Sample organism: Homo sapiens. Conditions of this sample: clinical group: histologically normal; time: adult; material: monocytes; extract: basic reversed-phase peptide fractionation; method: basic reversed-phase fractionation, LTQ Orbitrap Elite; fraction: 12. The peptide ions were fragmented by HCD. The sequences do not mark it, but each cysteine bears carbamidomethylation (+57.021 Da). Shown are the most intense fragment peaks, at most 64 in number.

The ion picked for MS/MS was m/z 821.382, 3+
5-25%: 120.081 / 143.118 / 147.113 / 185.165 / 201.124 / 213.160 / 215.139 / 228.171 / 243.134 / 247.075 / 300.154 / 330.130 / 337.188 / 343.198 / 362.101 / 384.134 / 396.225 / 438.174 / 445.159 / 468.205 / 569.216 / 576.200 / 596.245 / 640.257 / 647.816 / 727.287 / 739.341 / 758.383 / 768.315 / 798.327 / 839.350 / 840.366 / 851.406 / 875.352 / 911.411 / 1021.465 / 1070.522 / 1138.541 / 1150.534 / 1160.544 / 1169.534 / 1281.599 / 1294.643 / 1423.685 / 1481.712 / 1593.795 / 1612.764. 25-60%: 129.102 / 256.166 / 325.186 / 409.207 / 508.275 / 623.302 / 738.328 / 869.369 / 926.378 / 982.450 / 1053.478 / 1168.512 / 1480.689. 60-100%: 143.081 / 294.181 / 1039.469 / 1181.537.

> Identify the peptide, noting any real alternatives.
[Carbamyl]-VLSANADHMAQIEGLMDDVDFK, probability 99%

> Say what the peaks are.
120.081 (Imm-F); 129.102 (y1-H2O); 143.081 (b1); 147.113 (y1); 201.124 (LS internal); 215.139 (IE-CO internal); 228.171 (a2); 243.134 (IE internal); 247.075 (MD internal); 256.166 (b2); 294.181 (y2); 300.154 (IEG internal); 325.186 (b3-H2O); 330.130 (DDV internal); 343.198 (b3); 362.101 (MDD internal); 384.134 (DHM internal); 396.225 (b4-H2O); 409.207 (y3); 438.174 (NADH internal); 445.159 (DDVD internal); 468.205 (HMAQ internal); 508.275 (y4); 623.302 (y5); 647.816 (b12++); 738.328 (y6); 851.406 (b8); 869.369 (y7); 911.411 (b17-H2O++); 982.450 (b9); 1021.465 (y9-H2O); 1039.469 (y9); 1053.478 (b10); 1160.544 (y21++); 1168.512 (y10); 1181.537 (b11); 1281.599 (y11); 1294.643 (b12); 1423.685 (b13); 1480.689 (b14); 1593.795 (b15)

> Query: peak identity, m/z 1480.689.
The peak at m/z 1480.689 is b14: the first 14 residues (VLSANADHMAQIEG), charge 1+.

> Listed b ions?
b1, b2, b3, b8, b9, b10, b11, b12, b13, b14 and b15.